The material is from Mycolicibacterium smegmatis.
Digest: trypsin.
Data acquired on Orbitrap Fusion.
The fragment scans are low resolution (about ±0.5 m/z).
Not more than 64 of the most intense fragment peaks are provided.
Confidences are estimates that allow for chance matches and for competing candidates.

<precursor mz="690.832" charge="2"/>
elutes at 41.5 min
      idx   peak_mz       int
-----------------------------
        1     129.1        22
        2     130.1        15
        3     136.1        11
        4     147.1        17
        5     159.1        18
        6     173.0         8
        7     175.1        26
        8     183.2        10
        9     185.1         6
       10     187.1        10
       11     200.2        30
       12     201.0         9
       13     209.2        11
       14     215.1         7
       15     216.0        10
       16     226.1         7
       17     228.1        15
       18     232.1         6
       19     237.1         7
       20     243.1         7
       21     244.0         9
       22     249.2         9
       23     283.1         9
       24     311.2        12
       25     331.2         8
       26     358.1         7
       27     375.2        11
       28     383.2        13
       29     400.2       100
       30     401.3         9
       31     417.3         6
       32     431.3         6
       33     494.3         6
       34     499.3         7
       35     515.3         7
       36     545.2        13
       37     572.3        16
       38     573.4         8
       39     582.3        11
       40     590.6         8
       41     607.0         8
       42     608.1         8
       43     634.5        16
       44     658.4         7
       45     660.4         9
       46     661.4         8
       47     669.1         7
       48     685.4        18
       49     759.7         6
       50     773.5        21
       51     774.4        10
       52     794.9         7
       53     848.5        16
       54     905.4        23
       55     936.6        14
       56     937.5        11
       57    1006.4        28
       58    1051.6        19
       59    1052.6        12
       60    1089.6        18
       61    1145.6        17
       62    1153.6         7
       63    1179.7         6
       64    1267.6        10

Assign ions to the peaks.
y1 at 175.1; y3 at 400.2; y5 at 572.3; y6 at 685.4; y7 at 848.5; y8 at 905.4; y9 at 1006.4; y10 at 1153.6; b2 at 228.1; b3 at 375.2; y3-NH3 at 383.2; b3-NH3 at 358.1; a2 at 200.2; imm. Y at 136.1; y3 isotope at 401.3

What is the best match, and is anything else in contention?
{"NLM[+15.9949]TGYLGDPQR": 0.99}

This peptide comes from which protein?
AMP-dependent synthetase and ligase (MSMEG_5650, A0R3Z5), residues 398 to 409.

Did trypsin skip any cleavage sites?
None present.